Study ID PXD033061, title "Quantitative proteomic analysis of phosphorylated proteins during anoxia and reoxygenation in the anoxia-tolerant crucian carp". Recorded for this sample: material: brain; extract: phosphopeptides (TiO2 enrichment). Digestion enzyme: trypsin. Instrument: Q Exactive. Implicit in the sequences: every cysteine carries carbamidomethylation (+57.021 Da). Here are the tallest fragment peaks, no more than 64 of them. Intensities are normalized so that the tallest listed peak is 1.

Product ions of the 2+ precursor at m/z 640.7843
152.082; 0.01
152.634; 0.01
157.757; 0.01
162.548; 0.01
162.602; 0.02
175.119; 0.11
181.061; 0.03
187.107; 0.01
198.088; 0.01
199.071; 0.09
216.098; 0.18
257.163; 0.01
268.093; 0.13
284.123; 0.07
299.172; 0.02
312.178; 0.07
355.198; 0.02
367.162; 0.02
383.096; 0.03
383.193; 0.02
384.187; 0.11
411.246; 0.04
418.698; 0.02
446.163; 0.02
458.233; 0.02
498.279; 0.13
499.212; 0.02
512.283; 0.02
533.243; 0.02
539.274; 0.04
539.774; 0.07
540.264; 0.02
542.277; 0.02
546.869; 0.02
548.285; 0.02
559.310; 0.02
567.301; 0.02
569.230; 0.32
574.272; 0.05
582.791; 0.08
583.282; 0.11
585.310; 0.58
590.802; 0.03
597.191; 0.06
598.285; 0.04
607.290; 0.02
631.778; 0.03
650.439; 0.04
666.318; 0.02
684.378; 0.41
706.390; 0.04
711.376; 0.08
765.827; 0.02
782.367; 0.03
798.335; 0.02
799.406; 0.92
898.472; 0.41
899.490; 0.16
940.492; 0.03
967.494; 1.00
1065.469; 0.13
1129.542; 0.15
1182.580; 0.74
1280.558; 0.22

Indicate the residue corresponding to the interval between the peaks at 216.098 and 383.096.
The gap amounts to 166.998; the matching residue is serine (S) with phosphorylation at residue mass 166.998.

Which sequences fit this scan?
SQS[Phospho]VDVSSVHR (prob. 0.99)

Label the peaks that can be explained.
175.119 (y1), 187.107 (internal VS), 198.088 (b2-H2O), 199.071 (b2-NH3), 216.098 (b2), 312.178 (y2), 383.096 (b3), 384.187 (b4-H3PO4), 411.246 (y3), 498.279 (y4), 499.212 (b5-H3PO4), 533.243 (y9^2), 548.285 (y10-H3PO4^2), 567.301 (y5-H2O), 585.310 (y5), 597.191 (b5), 598.285 (b6-H3PO4), 631.778 (p-H2O^2), 684.378 (y6), 799.406 (y7), 898.472 (y8), 967.494 (y9-H3PO4), 1065.469 (y9), 1280.558 (p)

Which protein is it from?
Calcium/calmodulin-dependent protein kinase 1Db isoform X1 (camk1db, A0A6P6JHF5, Carassius auratus), residues 347 to 357.

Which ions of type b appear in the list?
b2, b3 and b5.

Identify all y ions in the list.
y1, y2, y3, y4, y5, y6, y7, y8 and y9.